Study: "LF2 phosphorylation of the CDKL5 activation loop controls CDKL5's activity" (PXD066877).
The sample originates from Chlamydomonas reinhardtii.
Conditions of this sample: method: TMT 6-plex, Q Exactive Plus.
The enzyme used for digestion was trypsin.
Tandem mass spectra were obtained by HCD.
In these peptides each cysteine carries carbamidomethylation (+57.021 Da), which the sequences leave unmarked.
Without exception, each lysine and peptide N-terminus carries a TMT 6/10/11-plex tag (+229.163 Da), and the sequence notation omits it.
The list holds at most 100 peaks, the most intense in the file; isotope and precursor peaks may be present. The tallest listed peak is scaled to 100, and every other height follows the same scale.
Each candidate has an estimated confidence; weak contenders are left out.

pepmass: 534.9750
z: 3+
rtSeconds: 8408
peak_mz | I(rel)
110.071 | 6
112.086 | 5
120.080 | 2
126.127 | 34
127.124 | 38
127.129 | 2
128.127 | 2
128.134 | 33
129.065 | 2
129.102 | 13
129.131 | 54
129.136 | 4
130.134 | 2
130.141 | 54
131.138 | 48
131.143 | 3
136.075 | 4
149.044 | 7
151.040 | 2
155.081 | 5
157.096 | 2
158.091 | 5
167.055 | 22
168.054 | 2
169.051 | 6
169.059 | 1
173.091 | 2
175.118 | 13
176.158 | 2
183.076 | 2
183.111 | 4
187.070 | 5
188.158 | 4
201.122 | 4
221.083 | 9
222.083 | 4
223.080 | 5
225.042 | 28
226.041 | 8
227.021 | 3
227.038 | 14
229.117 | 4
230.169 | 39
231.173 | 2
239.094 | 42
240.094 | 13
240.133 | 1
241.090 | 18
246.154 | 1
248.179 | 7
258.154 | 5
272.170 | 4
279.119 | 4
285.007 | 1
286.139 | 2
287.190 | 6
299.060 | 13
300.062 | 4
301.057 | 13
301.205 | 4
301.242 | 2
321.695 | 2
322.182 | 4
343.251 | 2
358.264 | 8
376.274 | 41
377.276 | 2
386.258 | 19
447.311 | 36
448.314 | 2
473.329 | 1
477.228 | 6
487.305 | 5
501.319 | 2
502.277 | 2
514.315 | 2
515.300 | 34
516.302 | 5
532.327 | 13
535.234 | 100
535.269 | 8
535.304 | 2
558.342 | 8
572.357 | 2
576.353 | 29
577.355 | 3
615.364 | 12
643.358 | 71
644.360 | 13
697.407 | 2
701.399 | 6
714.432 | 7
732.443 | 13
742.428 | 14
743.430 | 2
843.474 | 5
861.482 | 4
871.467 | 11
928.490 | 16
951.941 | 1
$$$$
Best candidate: GVEQVEGVEAK (almost certain, 99%)
Modifications: only the fixed ones
Molecular formula: C64[13C]8H121N15[15N]2O23
Share of listed intensity explained: 61%
Measured neutral mass: 1601.903 Da
Fragment matches: 126.13 [reporter] | 127.12 [reporter] | 127.13 [reporter] | 128.13 [reporter] | 128.13 [reporter] | 129.10 [int(GV-CO)] | 129.13 [reporter] | 129.14 [reporter] | 130.13 [reporter] | 130.14 [reporter] | 131.14 [reporter] | 131.14 [reporter] | 157.10 [int(GV)] | 169.06 [int(EG-H2O)] | 187.07 [int(EG)] | 201.12 [int(VE-CO)] | 229.12 [int(VE)] | 230.17 [whole tag] | 231.17 [whole tag iso1] | 286.14 [int(VEG)] | 287.19 [b1] | 358.26 [a2] | 376.27 [y1] | 377.28 [y1 iso1] | 386.26 [b2] | 447.31 [y2] | 448.31 [y2 iso1] | 487.31 [a3] | 515.30 [b3] | 516.30 [b3 iso1] | 558.34 [y3-H2O] | 576.35 [y3] | 577.36 [y3 iso1] | 615.36 [a4] | 643.36 [b4] | 644.36 [b4 iso1] | 714.43 [y5-H2O] | 732.44 [y5] | 742.43 [b5] | 743.43 [b5 iso1] | 843.47 [y6-H2O] | 861.48 [y6] | 871.47 [b6] | 928.49 [b7]